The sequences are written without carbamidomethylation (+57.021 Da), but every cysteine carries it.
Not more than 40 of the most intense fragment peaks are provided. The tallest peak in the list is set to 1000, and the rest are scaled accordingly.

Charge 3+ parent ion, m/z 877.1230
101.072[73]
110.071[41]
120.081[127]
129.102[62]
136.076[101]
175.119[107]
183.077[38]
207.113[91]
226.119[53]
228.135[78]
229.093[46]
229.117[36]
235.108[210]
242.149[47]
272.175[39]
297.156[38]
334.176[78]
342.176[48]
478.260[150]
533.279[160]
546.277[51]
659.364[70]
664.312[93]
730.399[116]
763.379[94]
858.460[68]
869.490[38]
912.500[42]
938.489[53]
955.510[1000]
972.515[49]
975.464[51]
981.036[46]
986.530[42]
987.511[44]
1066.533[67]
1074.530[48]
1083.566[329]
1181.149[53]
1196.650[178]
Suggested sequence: AYVQAMVETVNNLLQPQALNAWR - secure
Chemical formula: C117H185N33O34S
Precursor mass error: -0.4 ppm
Bond coverage: 13 of 22
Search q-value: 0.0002
Precursor neutral mass: 2628.347 Da
Residues whose order the peaks leave open: A1-Y2, Q4-A5, E8-L13, N20-W22
Fragment annotation: 955.510 -> y8 | 1083.566 -> y9 | 235.108 -> b2 | 1196.650 -> y10 | 533.279 -> b5 | 478.260 -> y8 2+ | 730.399 -> y6 | 175.119 -> y1 | 136.076 -> immonium Y | 763.379 -> b7 | 664.312 -> b6 | 207.113 -> a2 | 228.135 -> internal VQ | 334.176 -> b3 | 101.072 -> immonium Q | 659.364 -> y5 | 858.460 -> y7 | 1066.533 -> y9-NH3 | 938.489 -> y8-NH3 | 226.119 -> internal QP | 546.277 -> y4 | 975.464 -> b9-H2O | 342.176 -> internal NNL | 1074.530 -> b10-H2O | 242.149 -> internal LQ | 229.093 -> internal NN | 297.156 -> internal PQA | 229.117 -> internal VE

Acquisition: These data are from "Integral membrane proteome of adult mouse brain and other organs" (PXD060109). Species sampled: Mus musculus. The sample: genotype: wild type; material: forebrain; extract: integral membrane fraction (carbonate-extracted); time: adult. Proteins were digested with trypsin.